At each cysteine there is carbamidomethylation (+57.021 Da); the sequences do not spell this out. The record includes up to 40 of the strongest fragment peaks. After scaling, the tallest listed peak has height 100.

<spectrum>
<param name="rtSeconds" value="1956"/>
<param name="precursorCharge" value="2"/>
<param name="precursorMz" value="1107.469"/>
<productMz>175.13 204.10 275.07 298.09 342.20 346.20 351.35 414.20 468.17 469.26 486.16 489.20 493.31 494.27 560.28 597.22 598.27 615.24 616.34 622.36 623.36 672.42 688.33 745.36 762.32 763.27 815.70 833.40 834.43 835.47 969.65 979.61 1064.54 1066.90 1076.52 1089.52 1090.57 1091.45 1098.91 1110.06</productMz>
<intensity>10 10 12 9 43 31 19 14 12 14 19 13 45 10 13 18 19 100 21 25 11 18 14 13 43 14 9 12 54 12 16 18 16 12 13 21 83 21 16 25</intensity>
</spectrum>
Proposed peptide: FEHCSGYM(+15.99)TADNLGTYFGK
Match confidence: probable, 90%
Elemental formula: C97H136N24O32S2
Bond coverage: 6 of 18
Neutral mass: 2212.923 Da
Order taken from the database: F1-E2, C4-L13, T15-Y16, G18-K19
Annotation:
615.24	y5
616.34	y5 M+1
351.35	y3
598.27	y5-NH3
672.42	y6
969.65	y17^2+
414.20	b3
204.10	y2

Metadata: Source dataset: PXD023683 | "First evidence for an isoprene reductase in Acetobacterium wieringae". Conditions of this sample: organism: enrichment culture (Acetobacterium wieringae and Comamonas sp.); material: cells; medium: H2/bicarbonate minimal medium; treatment: isoprene; time: 10 days. Protein digestion was performed with trypsin. The instrument in this experiment was Orbitrap Fusion Lumos; ions were fragmented by HCD. Fragments were measured at unit resolution, so match them within 0.5 m/z.